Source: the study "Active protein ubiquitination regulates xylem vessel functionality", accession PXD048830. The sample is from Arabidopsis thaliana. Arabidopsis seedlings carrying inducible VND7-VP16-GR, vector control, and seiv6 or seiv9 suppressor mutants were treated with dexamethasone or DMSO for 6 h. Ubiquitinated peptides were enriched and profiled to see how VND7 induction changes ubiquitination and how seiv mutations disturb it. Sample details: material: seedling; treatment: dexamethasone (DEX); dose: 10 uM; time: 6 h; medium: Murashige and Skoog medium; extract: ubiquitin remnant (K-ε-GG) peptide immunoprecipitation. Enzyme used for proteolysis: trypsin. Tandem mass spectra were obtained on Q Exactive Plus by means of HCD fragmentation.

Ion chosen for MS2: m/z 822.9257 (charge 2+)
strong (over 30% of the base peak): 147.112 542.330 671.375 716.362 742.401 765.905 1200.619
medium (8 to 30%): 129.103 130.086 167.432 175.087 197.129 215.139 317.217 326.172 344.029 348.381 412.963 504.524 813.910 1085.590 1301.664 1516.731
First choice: LTETDTK[GG]AEPQGIK
Reliability: near certain
Modified residues: a diglycine remnant of ubiquitin on K7 | Elemental formula: C69H117N19O27 | Mass error: +0.1 ppm | Explained intensity: 72% | Bonds covered: 9 of 13 | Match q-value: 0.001 | Species: Arabidopsis thaliana | Precursor neutral mass: 1643.837 Da | Order not shown by the fragments: L1-T2, T6-K7, P10-Q11, G12-I13
Interpreted peaks: y5 at 542.330, y7 at 742.401, y6 at 671.375, y10 at 1200.619, y1 at 147.112, y9 at 1085.590, p-H2O(2+) at 813.910, b2 at 215.139, b3-H2O at 326.172, y11 at 1301.664, y1-NH3 at 130.086, b2-H2O at 197.129, y1-H2O at 129.103, y3 at 317.217